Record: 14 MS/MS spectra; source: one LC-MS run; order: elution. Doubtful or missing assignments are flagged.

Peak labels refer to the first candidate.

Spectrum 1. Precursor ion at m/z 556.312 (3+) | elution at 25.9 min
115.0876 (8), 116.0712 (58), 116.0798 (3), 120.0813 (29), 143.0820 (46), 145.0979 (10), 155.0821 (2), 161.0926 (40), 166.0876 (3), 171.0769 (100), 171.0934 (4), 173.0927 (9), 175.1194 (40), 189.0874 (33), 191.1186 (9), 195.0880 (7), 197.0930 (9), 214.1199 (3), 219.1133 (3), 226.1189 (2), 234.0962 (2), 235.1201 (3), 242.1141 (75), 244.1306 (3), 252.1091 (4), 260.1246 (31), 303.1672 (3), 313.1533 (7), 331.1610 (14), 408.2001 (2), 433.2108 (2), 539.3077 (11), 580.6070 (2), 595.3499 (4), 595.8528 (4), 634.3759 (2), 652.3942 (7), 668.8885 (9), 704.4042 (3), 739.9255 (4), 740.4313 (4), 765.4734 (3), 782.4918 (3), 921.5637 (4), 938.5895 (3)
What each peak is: 175.12 y1 +R; 938.59 y8; 595.35 y11++ +GGH; 668.89 y12++ +F; 704.40 y13++ +A; 739.93 y14++ +A; 189.09 b2 +ST; 260.12 b3 +A; 331.16 b4 +A; 539.31 y4-NH3; 652.39 y5-NH3; 765.47 y6-NH3; 921.56 y8-NH3; 171.08 b2-H2O; 242.11 b3-H2O; 313.15 b4-H2O; 161.09 a2; 303.17 a4; 115.09 AA-CO internal; 143.08 AA internal; 145.10 TA-CO internal; 155.08 TA-H2O internal; 173.09 TA internal; 191.12 AF-CO internal; 195.09 GH internal; 219.11 AF internal; 226.12 PQ internal; 244.13 TAA internal; 252.11 GGH internal; 120.08 imm F; 595.85 y11++ iso1; 740.43 y14++ iso1
Hits: {"STAAFGGHGVILPQRR": "good"}
Molecular formula: C73H119N25O20; Measured neutral mass: 1665.914 Da; Order not fixed by the main ion series: S1-T2, G6-H8, G9-R15

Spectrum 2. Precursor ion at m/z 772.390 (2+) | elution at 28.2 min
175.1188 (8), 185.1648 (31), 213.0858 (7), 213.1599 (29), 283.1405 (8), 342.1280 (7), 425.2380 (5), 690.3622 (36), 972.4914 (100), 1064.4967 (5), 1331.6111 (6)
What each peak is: 175.12 y1 +R; 690.36 y6; 972.49 y9 +PGQ; 1331.61 y12 +ETE; 213.16 b2 +LV; 425.24 b4-H2O; 185.16 a2; 283.14 PGQ internal
Hits: {"LVETEPGQPSPYAR": "good"}
Molecular formula: C68H106N18O23; Measured neutral mass: 1542.765 Da; Order not fixed by the main ion series: L1-V2, E3-E5, P6-Q8, P9-A13

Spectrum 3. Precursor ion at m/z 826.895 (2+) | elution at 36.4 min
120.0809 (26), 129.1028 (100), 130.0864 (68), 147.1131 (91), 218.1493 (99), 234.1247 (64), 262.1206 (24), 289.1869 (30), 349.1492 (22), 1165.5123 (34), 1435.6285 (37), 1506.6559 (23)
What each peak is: 147.11 y1 +K; 218.15 y2 +A; 289.19 y3 +A; 262.12 b2 +NF; 349.15 b3 +S; 1165.51 b10; 1435.63 b13 +QAA; 1506.66 b14 +A; 129.10 y1-H2O; 130.09 y1-NH3; 234.12 a2; 120.08 imm F
Hits: {"NFSAEEREAMQAAAK": "good"}
Molecular formula: C68H109N21O25S; Measured neutral mass: 1651.775 Da; Order not fixed by the main ion series: N1-F2, A4-M10, Q11-A12

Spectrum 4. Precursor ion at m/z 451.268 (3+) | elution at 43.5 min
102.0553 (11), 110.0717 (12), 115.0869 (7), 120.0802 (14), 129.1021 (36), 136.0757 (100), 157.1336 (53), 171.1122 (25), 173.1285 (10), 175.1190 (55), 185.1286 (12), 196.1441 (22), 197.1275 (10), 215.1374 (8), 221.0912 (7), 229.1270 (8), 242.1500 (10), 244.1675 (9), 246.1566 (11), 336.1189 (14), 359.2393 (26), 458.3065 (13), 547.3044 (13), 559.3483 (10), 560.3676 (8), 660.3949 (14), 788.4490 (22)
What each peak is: 175.12 y1 +R; 246.16 y2 +A; 359.24 y3 +I; 458.31 y4 +V; 559.35 y5 +T; 660.39 y6 +T; 229.13 y2-NH3; 197.13 a2; 102.06 imm E
Hits: {"[-17.0265]-QLKLPETTVIAR": "firm"}
Molecular formula: C61H106N16O18; Measured neutral mass: 1350.782 Da; Order not fixed by the main ion series: Q1-E6

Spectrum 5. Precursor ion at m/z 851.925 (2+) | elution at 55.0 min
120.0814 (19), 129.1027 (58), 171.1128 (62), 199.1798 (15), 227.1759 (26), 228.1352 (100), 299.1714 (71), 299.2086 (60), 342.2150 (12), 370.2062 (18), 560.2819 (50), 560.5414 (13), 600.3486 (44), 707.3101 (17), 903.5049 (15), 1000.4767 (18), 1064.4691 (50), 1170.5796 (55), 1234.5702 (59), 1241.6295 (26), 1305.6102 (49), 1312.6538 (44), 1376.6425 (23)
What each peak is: 560.28 y6; 707.31 y7 +M[+15.9949]; 1064.47 y10 +DLE; 1234.57 y12 +GL; 1305.61 y13 +A; 1376.64 y14 +A; 171.11 b2 +VA; 228.14 b3 +G; 1170.58 y12-CH4SO; 1312.65 y14-CH4SO; 299.17 AGVA internal
Hits: {"VAGVAAGLDLEM[+15.9949]PSSGGR": "good"}
Molecular formula: C70H119N21O26S; Measured neutral mass: 1701.835 Da; Order not fixed by the main ion series: V1-A2, G7-L8, D9-E11, P13-R18

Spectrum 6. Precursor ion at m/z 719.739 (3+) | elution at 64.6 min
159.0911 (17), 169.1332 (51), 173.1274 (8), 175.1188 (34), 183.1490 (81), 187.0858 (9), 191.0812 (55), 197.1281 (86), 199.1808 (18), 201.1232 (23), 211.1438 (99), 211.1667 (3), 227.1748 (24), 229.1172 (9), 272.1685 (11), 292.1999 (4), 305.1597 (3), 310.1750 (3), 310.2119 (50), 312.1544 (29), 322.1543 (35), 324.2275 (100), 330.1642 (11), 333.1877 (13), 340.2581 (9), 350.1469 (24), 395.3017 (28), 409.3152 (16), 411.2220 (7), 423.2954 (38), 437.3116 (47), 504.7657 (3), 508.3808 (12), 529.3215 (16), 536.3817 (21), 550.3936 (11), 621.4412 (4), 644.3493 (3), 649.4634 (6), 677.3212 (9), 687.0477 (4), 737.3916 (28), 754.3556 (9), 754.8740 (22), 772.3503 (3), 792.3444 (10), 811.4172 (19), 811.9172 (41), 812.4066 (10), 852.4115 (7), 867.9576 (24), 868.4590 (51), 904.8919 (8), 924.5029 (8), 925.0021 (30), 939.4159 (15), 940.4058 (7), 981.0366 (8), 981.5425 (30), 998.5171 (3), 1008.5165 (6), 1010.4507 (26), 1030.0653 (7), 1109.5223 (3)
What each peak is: 175.12 y1 +R; 737.39 y7; 852.41 y8 +D; 1008.52 y9 +R; 504.77 y9++; 754.87 y14++; 811.42 y15++ +I; 867.96 y16++ +L; 924.50 y17++ +L; 981.04 y18++ +L; 197.13 b2 +VP; 310.21 b3 +L; 423.30 b4 +L; 536.38 b5 +L; 649.46 b6 +I; 305.16 y2-NH3; 292.20 b3-H2O; 169.13 a2; 395.30 a4; 508.38 a5; 324.23 PLL internal; 340.26 LLL internal; 437.31 PLLL internal; 550.39 PLLLI internal
Hits: {"VPLLLIAGEKDRDAGTVSFR": "good"}
Molecular formula: C96H161N27O29; Measured neutral mass: 2156.195 Da; Order not fixed by the main ion series: V1-P2, A7-D11, A14-F19

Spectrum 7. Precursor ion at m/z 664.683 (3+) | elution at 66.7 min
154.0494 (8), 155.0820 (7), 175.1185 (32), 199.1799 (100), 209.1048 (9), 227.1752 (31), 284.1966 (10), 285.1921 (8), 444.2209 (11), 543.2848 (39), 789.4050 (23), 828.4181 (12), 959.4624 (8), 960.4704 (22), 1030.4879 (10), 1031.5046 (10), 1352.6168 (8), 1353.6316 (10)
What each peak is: 175.12 y1 +R; 444.22 y4 +GPD; 543.28 y5 +V; 828.42 y8 +GID; 959.46 y9 +M; 1030.49 y10 +A; 1352.62 y14; 227.18 b2 +LL; 284.20 b3 +G; 199.18 a2; 155.08 GP internal; 209.10 AH internal; 1353.63 y14 iso1
Hits: {"LLGAATLGGAHAMGIDVGPDR": "good"}
Molecular formula: C85H142N26O27S; Measured neutral mass: 1991.027 Da; Order not fixed by the main ion series: A4-L7, G8-H11, G14-D16, G18-D20

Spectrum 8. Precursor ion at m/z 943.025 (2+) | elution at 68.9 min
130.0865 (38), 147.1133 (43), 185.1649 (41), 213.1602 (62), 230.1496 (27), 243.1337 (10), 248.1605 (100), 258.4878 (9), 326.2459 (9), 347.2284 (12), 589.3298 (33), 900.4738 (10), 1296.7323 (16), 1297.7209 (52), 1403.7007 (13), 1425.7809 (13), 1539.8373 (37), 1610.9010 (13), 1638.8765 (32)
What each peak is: 147.11 y1 +K; 248.16 y2 +T; 347.23 y3 +V; 589.33 y6 +GAN; 213.16 b2 +VL; 326.25 b3 +L; 1296.73 b11; 130.09 y1-NH3; 230.15 y2-H2O; 185.16 a2; 243.13 LE internal
Hits: {"VLLENLLRTEDGANVTK": "good"}
Molecular formula: C81H141N23O28; Measured neutral mass: 1884.035 Da; Order not fixed by the main ion series: V1-L2, E4-D11, G12-N14

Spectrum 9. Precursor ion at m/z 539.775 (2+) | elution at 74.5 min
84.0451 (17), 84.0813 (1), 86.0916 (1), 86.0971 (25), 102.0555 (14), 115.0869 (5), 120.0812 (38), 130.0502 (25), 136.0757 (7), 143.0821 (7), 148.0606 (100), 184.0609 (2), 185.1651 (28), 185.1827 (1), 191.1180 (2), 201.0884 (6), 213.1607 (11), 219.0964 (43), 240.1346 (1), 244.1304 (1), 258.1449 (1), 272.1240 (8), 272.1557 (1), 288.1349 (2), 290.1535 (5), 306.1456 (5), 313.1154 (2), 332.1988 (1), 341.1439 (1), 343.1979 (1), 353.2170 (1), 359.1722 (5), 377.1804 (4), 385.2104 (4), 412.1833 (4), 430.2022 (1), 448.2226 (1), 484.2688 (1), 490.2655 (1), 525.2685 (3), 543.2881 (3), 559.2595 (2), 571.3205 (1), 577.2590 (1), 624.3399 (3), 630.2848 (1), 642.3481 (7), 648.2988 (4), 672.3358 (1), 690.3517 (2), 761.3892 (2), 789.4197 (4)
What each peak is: 148.06 y1 +E; 219.10 y2 +A; 213.16 b2 +LV; 385.21 b4 +GD; 642.35 b7 +VSA; 789.42 b8 +F; 130.05 y1-H2O; 201.09 y2-H2O; 272.12 y3-H2O; 577.26 y6-H2O; 624.34 b7-H2O; 185.17 a2; 115.09 AA-CO internal; 143.08 AA internal; 240.13 VSA-H2O internal; 258.14 VSA internal; 288.13 SAF-H2O internal; 290.15 AFA internal; 306.15 SAF internal; 377.18 SAFA internal; 84.05 imm E-H2O; 86.10 imm L/I; 102.06 imm E; 120.08 imm F
Hits: {"LVGDVSAFAAE": "firm"}
Molecular formula: C48H75N11O17; Measured neutral mass: 1077.535 Da; Order not fixed by the main ion series: L1-V2, G3-D4, V5-A7

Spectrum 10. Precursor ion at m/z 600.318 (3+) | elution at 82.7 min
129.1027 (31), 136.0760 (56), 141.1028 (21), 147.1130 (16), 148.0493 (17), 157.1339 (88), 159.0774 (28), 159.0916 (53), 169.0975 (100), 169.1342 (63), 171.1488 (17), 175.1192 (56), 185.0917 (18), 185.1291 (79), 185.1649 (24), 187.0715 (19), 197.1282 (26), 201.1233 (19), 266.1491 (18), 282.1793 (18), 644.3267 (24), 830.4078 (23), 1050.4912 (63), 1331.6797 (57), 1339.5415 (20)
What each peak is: 175.12 y1 +R; 644.33 y5; 830.41 y6 +W; 1050.49 y8 +GY; 1331.68 y11 +PAI; 185.13 b2 +IA; 157.13 a2; 141.10 PA-CO internal; 159.08 AS internal; 169.10 PA internal; 169.13 PV-CO internal; 185.09 SP internal; 197.13 PV internal; 282.18 PAI internal; 136.08 imm Y; 159.09 imm W
Hits: {"IASPVPAIGYWANHFR": "good"}
Molecular formula: C86H123N23O20; Measured neutral mass: 1797.932 Da; Order not fixed by the main ion series: I1-A2, S3-V5, P6-I8, G9-Y10, A12-F15

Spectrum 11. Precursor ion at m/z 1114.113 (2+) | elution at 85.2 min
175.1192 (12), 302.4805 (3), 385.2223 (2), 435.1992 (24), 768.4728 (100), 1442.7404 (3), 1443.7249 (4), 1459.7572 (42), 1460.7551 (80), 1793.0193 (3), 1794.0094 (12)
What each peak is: 175.12 y1 +R; 768.47 y8; 1793.02 y18; 435.20 b3 +RYD; 1459.76 b13; 385.22 y4-NH3; 1442.74 b13-NH3
Hits: {"RYDGQVSLNVVIDPAVVGGLR": "tentative"}
Measured neutral mass: 2226.211 Da

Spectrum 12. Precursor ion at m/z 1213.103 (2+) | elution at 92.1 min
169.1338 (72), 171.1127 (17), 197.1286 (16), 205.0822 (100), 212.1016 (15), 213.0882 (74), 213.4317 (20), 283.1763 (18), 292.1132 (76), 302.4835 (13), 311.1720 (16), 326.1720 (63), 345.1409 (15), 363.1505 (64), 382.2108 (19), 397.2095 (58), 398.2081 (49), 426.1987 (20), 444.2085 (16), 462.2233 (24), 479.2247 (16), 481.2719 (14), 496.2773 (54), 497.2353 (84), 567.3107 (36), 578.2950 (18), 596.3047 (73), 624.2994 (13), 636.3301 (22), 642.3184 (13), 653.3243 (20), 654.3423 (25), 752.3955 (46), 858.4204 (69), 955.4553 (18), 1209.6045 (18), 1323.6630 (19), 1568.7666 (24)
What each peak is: 205.08 y2 +GE; 292.11 y3 +S; 363.15 y4 +A; 462.22 y5 +V; 858.42 y9; 426.20 b5; 497.24 b6 +A; 596.30 b7 +V; 653.32 b8 +G; 752.40 b9 +V; 345.14 y4-H2O; 444.21 y5-H2O; 479.22 b6-H2O; 578.30 b7-H2O; 169.13 PV-CO internal; 171.11 VA internal; 197.13 PV internal; 212.10 GGP internal; 213.09 PD internal; 311.17 GGPV internal; 326.17 PDL internal; 397.21 PDLA internal; 496.28 PDLAV internal; 567.31 PDLAVA internal
Hits: {"DGGPVAVGVNTGGGAISGTPDLAVASGE": "good"}
Molecular formula: C101H165N29O40; Measured neutral mass: 2424.191 Da; Order not fixed by the main ion series: D1-V5, N10-T19, P20-A23, G27-E28

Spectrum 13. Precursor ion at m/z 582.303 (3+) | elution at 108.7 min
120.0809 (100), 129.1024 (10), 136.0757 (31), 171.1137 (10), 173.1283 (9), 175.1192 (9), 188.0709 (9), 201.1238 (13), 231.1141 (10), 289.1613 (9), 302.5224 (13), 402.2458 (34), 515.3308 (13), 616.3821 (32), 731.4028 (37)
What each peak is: 175.12 y1 +R; 289.16 y2 +N; 402.25 y3 +I; 515.33 y4 +I; 616.38 y5 +T; 731.40 y6 +D; 171.11 b2 +LG; 173.13 TV-CO internal; 201.12 TV internal; 120.08 imm F; 136.08 imm Y
Hits: {"LGADFYFTVDTIINR": "firm"}
Molecular formula: C81H121N19O24; Measured neutral mass: 1743.887 Da; Order not fixed by the main ion series: L1-G2, A3-V9

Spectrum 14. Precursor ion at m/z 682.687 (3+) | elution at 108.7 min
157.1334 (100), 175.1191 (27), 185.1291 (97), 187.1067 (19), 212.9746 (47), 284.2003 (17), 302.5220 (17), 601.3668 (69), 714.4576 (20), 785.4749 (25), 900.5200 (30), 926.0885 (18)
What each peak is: 175.12 y1 +R; 601.37 y5; 714.46 y6 +L; 785.47 y7 +A; 900.52 y8 +D; 185.13 b2 +AL; 284.20 b3 +V; 157.13 a2
Hits: {"ALVADVESM[+15.9949]DVDALAEIIR": "good"}
Molecular formula: C87H148N22O32S; Measured neutral mass: 2045.039 Da; Order not fixed by the main ion series: A1-L2, A4-V11, A15-I18

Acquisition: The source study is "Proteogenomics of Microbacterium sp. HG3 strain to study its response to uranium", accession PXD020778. The sample is from Microbacterium sp. Experimental condition: strain: HG3. Proteins were digested with trypsin. Data acquired on Q Exactive HF.